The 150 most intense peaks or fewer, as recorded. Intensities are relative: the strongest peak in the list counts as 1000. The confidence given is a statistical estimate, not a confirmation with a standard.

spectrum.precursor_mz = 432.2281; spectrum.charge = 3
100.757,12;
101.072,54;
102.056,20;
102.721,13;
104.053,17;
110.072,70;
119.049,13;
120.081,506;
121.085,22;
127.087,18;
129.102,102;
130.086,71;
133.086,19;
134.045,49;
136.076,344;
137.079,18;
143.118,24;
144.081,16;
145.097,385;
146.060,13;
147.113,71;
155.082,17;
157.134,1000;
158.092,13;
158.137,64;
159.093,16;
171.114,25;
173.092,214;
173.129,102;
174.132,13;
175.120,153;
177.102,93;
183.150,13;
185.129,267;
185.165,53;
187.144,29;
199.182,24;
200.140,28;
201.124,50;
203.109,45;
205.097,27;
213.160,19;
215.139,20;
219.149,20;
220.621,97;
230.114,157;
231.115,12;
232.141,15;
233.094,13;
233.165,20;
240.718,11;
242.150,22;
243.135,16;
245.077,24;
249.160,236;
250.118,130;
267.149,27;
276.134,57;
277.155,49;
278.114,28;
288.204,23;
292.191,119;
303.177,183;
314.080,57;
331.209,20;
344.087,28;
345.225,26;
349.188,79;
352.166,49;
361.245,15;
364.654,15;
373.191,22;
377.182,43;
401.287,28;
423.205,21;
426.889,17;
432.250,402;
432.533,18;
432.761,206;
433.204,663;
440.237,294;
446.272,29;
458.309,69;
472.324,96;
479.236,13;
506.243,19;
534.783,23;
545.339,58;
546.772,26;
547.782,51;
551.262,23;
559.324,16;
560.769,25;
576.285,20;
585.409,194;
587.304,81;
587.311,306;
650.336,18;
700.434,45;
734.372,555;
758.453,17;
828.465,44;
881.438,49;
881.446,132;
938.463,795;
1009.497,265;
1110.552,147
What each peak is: 110.072 is H immonium, 120.081 is F immonium, 121.085 is F immonium M+1, 145.097 is int(TA-CO), 155.082 is int(TA-H2O), 157.134 is a2, 158.092 is y1-NH3, 158.137 is a2 M+1, 173.092 is int(TA), 175.120 is y1, 177.102 is int(GF-CO), 185.129 is b2, 187.144 is int(IT-CO), 205.097 is int(GF), 215.139 is int(IT), 220.621 is y4++, 230.114 is int(TAG), 231.115 is int(TAG) M+1, 276.134 is int(AGF), 303.177 is y3, 352.166 is int(GFF), 377.182 is int(TAGF), 423.205 is y4-NH3, 440.237 is y4, 546.772 is y10-H2O++, 587.304 is y5, 734.372 is y6, 881.438 is y7, 938.463 is y8, 1009.497 is y9, 1110.552 is y10
Plausible peptides: {"AITAGFFFHGAR": 0.99}
PTMs: none
Elemental formula: C62H87N17O14
Mass error: +0.5 ppm
Matched intensity: 54%
Cleavages seen: 9 of 11
Precursor neutral mass: 1293.662 Da

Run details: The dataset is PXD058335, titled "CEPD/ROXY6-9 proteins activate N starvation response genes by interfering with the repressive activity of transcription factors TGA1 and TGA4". Sample origin: Arabidopsis thaliana. Recorded for this sample: strain: Col-0; material: root; treatment: biotin 150 µM, 1 h; extract: streptavidin pull-down of biotinylated proteins. The protease used was trypsin. Run on Q Exactive HF. Fragments with a clear isotope pattern were recalculated as singly charged ions.